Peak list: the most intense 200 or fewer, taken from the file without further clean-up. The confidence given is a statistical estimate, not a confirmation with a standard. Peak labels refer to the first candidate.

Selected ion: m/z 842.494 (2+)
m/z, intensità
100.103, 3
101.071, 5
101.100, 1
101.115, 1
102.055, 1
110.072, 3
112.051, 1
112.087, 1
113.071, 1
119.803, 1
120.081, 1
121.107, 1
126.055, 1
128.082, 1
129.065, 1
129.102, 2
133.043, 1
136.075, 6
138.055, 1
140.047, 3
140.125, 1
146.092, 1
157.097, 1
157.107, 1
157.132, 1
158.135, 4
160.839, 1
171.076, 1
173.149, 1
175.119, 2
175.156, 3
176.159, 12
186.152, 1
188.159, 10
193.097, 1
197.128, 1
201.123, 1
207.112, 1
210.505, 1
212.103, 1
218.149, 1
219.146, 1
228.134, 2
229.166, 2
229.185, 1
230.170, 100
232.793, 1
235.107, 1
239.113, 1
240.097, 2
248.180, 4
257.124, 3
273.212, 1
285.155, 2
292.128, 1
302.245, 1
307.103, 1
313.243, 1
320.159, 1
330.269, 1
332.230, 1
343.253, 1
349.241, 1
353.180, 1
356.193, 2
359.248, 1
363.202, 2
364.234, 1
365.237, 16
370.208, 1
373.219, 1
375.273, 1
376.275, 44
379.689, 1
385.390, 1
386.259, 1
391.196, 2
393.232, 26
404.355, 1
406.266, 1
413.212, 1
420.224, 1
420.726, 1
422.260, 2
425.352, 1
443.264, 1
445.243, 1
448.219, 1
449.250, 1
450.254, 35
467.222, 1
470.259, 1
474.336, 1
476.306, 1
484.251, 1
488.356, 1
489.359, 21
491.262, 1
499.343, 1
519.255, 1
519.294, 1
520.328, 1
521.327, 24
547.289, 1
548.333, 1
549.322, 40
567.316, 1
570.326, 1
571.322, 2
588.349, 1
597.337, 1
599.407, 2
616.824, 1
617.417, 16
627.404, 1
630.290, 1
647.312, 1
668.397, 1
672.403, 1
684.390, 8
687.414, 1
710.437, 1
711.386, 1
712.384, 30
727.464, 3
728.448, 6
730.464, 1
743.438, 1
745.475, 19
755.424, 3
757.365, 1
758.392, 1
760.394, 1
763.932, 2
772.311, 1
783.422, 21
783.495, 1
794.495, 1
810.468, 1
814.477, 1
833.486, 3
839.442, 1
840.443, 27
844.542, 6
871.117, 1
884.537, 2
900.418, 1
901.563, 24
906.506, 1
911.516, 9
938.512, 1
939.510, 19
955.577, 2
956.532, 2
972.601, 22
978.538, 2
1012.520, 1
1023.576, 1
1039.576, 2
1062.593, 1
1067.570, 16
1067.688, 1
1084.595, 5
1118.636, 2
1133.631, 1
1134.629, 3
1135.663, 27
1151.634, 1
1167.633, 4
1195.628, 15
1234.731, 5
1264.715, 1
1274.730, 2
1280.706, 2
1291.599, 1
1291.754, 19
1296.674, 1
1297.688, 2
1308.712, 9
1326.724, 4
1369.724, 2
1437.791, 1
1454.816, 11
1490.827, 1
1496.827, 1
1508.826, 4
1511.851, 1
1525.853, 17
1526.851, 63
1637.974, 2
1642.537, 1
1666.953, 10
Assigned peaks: 376.275 [y(1)]; 489.359 [y(2)]; 617.417 [y(3)]; 745.475 [y(4)]; 844.542 [y(5)]; 901.563 [y(6)]; 972.601 [y(7)]; 1135.663 [y(8)]; 1234.731 [y(9)]; 1291.754 [y(10)]; 393.232 [b(1)]; 450.254 [b(2)]; 549.322 [b(3)]; 712.384 [b(4)]; 783.422 [b(5)]; 840.443 [b(6)]; 939.510 [b(7)]; 1067.570 [b(8)]; 1195.628 [b(9)]; 1308.712 [b(10)]; 359.248 [y(1)-NH3]; 599.407 [y(3)-H2O]; 727.464 [y(4)-H2O]; 728.448 [y(4)-NH3]; 884.537 [y(6)-NH3]; 955.577 [y(7)-NH3]; 1118.636 [y(8)-NH3]; 1274.730 [y(10)-NH3]; 365.237 [a(1)]; 422.260 [a(2)]; 521.327 [a(3)]; 684.390 [a(4)]; 755.424 [a(5)]; 911.516 [a(7)]; 1039.576 [a(8)]; 1167.633 [a(9)]; 833.486 [p-H2O(2+)]; 129.065 [internal AG]; 129.102 [internal GV-CO]; 157.097 [internal GV]; 207.112 [internal YA-CO]; 228.134 [internal VQ]; 235.107 [internal YA]; 257.124 [internal QQ]; 285.155 [internal GVQ]; 292.128 [internal YAG]; 320.159 [internal GVY]; 356.193 [internal VQQ]; 370.208 [internal QQL]; 391.196 [internal GVYA]; 413.212 [internal GVQQ]; 101.071 [Imm-Q]; 136.075 [Imm-Y]; 230.170 [intact tag]
Assignment: [TMT6plex]-YGVYAGVQQLK[TMT6plex] (prob. 99%)
Formula: C73[13C]8H128N16[15N]2O20 | Calculated monoisotopic mass: 1682.9761 Da | Matched intensity: 72% | From protein: Peptidase S1 domain-containing protein (NEMVEDRAFT_v1g109239, A7S8Y5) | Protein positions: 219-229 | Neutral mass: 1682.973 Da

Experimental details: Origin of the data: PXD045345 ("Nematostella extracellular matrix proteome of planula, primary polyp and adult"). Taxonomy: Nematostella vectensis. The peptides come from proteins digested with trypsin. Tandem mass spectra were obtained on Q Exactive.